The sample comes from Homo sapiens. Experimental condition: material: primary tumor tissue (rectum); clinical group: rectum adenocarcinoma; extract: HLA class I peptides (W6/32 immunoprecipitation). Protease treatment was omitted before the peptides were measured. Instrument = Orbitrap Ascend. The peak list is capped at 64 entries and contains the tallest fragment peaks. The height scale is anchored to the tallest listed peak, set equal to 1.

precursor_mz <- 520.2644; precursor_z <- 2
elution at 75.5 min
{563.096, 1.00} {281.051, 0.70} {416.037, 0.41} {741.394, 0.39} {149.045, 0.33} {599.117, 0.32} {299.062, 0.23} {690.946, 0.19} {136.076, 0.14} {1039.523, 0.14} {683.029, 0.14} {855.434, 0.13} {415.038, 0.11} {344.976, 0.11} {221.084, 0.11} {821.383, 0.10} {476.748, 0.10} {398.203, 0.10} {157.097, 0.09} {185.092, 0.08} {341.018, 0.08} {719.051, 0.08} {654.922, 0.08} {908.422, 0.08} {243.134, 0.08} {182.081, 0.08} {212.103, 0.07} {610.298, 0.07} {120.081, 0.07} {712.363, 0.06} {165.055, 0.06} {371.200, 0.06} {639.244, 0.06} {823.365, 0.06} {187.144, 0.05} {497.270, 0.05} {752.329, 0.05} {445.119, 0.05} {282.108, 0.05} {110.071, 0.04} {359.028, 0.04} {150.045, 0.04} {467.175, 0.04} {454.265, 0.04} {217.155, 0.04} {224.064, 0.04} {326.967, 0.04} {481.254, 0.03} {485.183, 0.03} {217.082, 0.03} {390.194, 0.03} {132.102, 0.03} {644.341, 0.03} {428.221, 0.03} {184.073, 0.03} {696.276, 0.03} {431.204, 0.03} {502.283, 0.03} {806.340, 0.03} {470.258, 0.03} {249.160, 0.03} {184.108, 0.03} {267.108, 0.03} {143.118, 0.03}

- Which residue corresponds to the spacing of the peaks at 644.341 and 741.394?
  The gap comes to 97.053. The residue that fits is proline (P), residue mass 97.053.

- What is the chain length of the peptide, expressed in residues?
  Residues: 9.

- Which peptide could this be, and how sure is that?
  * SPNPFVHEL (0.99)

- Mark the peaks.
  immonium H at 110.07 | immonium F at 120.08 | y1 at 132.10 | a2 at 157.10 | b2 at 185.09 | y2-H2O at 243.13 | b3-NH3 at 282.11 | y6 2+ at 371.20 | b7 2+ at 390.19 | y3 at 398.20 | y7 2+ at 428.22 | y8 2+ at 476.75 | PFVH internal at 481.25 | y4 at 497.27 | PFVHE internal at 610.30 | y5 at 644.34 | y6 at 741.39 | y7 at 855.43 | b8 at 908.42 | precursor at 1039.52

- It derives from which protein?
  Lysophospholipid acyltransferase LPCAT4 (LPCAT4, Q643R3), residues 21 to 29.

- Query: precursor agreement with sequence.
  Computed m/z 520.2640, giving +0.8 ppm error.

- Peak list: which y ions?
  y1, y3, y4, y5, y6, y7 and y8.

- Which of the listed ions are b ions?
  b2, b7 and b8.